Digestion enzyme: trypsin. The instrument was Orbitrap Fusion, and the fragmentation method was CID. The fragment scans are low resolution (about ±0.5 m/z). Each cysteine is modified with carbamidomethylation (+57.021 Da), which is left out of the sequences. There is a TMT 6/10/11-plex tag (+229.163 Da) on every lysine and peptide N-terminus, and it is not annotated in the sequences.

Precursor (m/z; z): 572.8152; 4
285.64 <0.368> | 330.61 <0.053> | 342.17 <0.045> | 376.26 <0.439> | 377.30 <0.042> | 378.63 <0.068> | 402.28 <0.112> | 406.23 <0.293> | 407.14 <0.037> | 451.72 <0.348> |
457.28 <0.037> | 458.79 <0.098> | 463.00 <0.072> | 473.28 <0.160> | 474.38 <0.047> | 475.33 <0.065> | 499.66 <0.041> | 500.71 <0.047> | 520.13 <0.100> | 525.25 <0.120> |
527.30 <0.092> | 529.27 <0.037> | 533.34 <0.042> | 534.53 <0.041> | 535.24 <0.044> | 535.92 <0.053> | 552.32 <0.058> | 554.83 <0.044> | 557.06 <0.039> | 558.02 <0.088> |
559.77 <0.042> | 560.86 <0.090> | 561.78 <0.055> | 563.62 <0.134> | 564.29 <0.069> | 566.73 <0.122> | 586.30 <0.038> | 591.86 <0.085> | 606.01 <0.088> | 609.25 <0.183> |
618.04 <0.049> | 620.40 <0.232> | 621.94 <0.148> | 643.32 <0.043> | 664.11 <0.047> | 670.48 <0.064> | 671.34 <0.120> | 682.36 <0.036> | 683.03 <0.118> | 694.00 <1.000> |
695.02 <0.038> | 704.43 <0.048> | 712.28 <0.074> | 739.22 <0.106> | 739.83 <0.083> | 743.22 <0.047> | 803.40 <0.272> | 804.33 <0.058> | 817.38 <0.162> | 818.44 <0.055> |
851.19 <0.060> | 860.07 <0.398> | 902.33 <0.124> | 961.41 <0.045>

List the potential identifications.
PSDNCVFSVELQLPPK (0.99)

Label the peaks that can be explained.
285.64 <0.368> y3++ | 330.61 <0.053> n/a | 342.17 <0.045> n/a | 376.26 <0.439> y1+ | 377.30 <0.042> y1+ iso1 | 378.63 <0.068> n/a | 402.28 <0.112> b5++ | 406.23 <0.293> y5++ | 407.14 <0.037> n/a | 451.72 <0.348> b6++ |
457.28 <0.037> n/a | 458.79 <0.098> n/a | 463.00 <0.072> n/a | 473.28 <0.160> y2+ | 474.38 <0.047> y2+ iso1 | 475.33 <0.065> n/a | 499.66 <0.041> n/a | 500.71 <0.047> n/a | 520.13 <0.100> n/a | 525.25 <0.120> n/a |
527.30 <0.092> y7++ | 529.27 <0.037> b3+ | 533.34 <0.042> n/a | 534.53 <0.041> n/a | 535.24 <0.044> n/a | 535.92 <0.053> n/a | 552.32 <0.058> y3-H2O+ | 554.83 <0.044> n/a | 557.06 <0.039> n/a | 558.02 <0.088> n/a |
559.77 <0.042> n/a | 560.86 <0.090> n/a | 561.78 <0.055> n/a | 563.62 <0.134> n/a | 564.29 <0.069> n/a | 566.73 <0.122> n/a | 586.30 <0.038> n/a | 591.86 <0.085> n/a | 606.01 <0.088> n/a | 609.25 <0.183> b9-H2O++ |
618.04 <0.049> n/a | 620.40 <0.232> y9++ | 621.94 <0.148> n/a | 643.32 <0.043> b4+ | 664.11 <0.047> n/a | 670.48 <0.064> n/a | 671.34 <0.120> n/a | 682.36 <0.036> n/a | 683.03 <0.118> b10++ | 694.00 <1.000> y10++ |
695.02 <0.038> n/a | 704.43 <0.048> n/a | 712.28 <0.074> n/a | 739.22 <0.106> b11++ | 739.83 <0.083> n/a | 743.22 <0.047> n/a | 803.40 <0.272> b5+ or b12++ | 804.33 <0.058> n/a | 817.38 <0.162> n/a | 818.44 <0.055> n/a |
851.19 <0.060> n/a | 860.07 <0.398> b13++ | 902.33 <0.124> b6+ | 961.41 <0.045> n/a